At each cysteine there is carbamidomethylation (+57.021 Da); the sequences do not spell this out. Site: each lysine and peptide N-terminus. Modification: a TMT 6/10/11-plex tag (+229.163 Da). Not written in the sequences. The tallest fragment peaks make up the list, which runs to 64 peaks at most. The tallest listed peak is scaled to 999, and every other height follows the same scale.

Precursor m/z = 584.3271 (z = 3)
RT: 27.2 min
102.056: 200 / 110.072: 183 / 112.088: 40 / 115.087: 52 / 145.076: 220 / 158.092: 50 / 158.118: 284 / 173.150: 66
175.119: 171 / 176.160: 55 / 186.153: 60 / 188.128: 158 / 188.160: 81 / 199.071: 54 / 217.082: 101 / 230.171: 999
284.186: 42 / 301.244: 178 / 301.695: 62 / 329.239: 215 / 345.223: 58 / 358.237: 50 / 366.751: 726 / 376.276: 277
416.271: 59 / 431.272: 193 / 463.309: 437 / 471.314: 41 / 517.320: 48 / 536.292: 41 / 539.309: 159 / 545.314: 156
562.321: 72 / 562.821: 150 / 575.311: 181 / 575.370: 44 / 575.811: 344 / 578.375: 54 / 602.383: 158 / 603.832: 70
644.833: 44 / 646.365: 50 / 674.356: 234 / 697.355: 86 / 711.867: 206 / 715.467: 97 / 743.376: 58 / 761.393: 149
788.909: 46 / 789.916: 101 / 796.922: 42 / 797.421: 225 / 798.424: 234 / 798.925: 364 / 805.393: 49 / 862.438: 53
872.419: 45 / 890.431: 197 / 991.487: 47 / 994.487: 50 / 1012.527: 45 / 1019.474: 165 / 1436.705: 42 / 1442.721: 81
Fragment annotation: y1 +K at 376.28, y2 +S at 463.31, y4^2 +LR at 366.75, y5^2 +E at 431.27, y7^2 +SE at 539.31, y8^2 +E at 603.83, y10^2 +SE at 711.87, b1 +V at 329.24, b2 +S at 416.27, b3 +E at 545.31, b4 +E at 674.36, b5 +S at 761.39, b6 +E at 890.43, b7 +E at 1019.47, b9^2 +LR at 644.83, y3-17 at 602.38, y3-17^2 at 301.70, y4-17 at 715.47, y4-17^2 at 358.24, b5-18 at 743.38, b6-18 at 872.42, a1 at 301.24, a3 at 517.32, a4 at 646.37, a6 at 862.44, internal SE-18 at 199.07, internal SE at 217.08, imm(E) at 102.06, imm(R-17) at 112.09, cleaved tag at 230.17
Top candidate: VSEESEELRSK
Reliability: firm, 99%
Elemental formula: C68[13C]8H129N17[15N]2O27 | Mass error: +4.6 ppm | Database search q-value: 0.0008 | From protein: Titin (Ttn, A2ASS6) | Residues: 1996-2006 | Species: Mus musculus | Precursor neutral mass: 1749.959 Da

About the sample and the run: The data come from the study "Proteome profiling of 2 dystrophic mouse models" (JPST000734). organism=Mus musculus. Sample conditions: strain: C57BL/6 background; material: tibialis anterior muscle; health: mixed: healthy and Duchenne muscular dystrophy models; time: 16 weeks of age; multiplexed genotypes: wild type, mdx, mdx52 (3 mice each); fraction: IEF fraction 50. Peptides were generated by digestion with trypsin. These are HCD spectra acquired on Q Exactive.